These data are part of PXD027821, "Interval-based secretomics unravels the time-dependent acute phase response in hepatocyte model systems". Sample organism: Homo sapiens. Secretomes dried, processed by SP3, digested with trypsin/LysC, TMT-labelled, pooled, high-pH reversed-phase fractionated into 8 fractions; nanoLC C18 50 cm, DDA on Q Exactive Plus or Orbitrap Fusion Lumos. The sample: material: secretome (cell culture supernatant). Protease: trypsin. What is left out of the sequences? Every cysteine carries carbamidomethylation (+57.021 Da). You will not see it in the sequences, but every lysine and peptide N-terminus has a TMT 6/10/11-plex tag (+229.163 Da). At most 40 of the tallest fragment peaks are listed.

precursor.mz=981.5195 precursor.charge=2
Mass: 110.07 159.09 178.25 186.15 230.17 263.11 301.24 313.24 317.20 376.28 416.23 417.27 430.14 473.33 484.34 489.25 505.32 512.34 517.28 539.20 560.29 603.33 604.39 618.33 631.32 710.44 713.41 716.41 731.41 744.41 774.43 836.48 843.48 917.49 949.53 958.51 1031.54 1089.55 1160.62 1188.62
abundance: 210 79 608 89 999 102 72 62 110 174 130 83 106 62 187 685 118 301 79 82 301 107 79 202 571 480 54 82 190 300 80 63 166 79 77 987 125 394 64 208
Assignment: SGDAAIVDMVPGKP(ox)M - outside chance / SGDAAIVDMVPGKPM(ox) - outside chance / SGDAAIVDMVP(ox)GKPM - outside chance
The site of the modification is ambiguous.
Observed mass: 1961.024 Da
Ion assignments, assuming the first:
230.17	tag ion
263.11	y2
317.20	b1
489.25	b3
512.34	int PGK
560.29	b4
603.33	a5
631.32	b5
716.41	a6
744.41	b6
774.43	y5
843.48	b7
958.51	b8
1089.55	b9
1160.62	a10
1188.62	b10